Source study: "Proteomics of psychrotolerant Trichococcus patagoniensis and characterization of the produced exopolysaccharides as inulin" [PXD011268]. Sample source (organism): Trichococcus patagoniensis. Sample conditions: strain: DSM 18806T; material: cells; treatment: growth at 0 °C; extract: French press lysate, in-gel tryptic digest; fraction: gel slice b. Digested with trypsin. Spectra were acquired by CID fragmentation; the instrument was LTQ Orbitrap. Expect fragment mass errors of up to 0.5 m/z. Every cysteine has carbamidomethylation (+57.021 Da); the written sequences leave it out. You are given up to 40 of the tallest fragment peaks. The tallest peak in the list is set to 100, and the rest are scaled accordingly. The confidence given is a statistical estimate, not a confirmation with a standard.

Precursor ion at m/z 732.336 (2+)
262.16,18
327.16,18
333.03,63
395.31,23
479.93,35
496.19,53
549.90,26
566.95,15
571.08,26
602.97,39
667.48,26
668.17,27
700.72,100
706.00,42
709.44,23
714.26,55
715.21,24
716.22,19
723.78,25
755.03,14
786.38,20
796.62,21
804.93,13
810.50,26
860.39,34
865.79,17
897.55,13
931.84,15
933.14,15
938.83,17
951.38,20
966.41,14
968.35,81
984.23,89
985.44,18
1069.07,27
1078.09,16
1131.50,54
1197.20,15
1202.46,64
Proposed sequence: NM[Oxidation]AFSSTNVTYGR
Match probability: 99%
Alternative assignments: -
Modified residues: oxidation on M2
Formula: C61H94N18O22S
Theoretical neutral mass: 1462.6511 Da
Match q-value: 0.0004
From protein: P-type Ca(2+) transporter (C8U37_10563, A0A2T5IMW7)
Residues: 197-209
Species: Trichococcus patagoniensis
Fragment assignments:
262.16,b2
333.03,b3
395.31,y3
479.93,b4
496.19,y4
709.44,y6
755.03,b7
810.50,y7
897.55,y8
951.38,b9-NH3
966.41,y9-H2O
968.35,b9
984.23,y9
1131.50,y10
1202.46,y11